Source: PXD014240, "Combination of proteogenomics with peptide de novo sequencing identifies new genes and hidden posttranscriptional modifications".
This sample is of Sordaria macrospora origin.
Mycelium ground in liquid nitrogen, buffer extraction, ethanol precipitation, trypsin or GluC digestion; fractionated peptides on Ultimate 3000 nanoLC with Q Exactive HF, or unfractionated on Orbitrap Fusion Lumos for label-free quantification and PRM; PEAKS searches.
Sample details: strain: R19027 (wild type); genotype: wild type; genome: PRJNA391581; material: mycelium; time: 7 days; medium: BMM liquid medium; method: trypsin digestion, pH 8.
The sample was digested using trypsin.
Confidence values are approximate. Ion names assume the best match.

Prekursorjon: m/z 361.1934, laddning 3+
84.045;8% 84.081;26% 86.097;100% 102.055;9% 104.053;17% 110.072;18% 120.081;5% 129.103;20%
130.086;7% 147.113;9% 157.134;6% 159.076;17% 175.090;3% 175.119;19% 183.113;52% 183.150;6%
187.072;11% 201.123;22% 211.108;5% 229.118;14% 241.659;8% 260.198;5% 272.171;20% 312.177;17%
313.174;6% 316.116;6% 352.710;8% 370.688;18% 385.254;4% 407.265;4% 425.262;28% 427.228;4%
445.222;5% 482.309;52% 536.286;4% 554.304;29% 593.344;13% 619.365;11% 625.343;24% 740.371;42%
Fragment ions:
* 175.119 = y1 +R
* 272.171 = y2 +P
* 385.254 = y3 +L
* 482.309 = y4 +P
* 241.659 = y4²⁺
* 619.365 = y5 +H
* 445.222 = b8-H2O²⁺
* 175.090 = a2
* 86.097 = imm L/I
* 104.053 = imm M
* 110.072 = imm H
Sequence: MAIM(+15.99)HPLPR (confidence 55%); or M(+15.99)AIMHPLPR (confidence 45%)
Protein: Pyrimidine-specific carbamoyl phosphate synthase-aspartate carbamoyl transferase (SMACR_00930, A0A8S8ZWV7)
Residues: 1787-1795
Organism: Sordaria macrospora
Observed mass: 1080.558 Da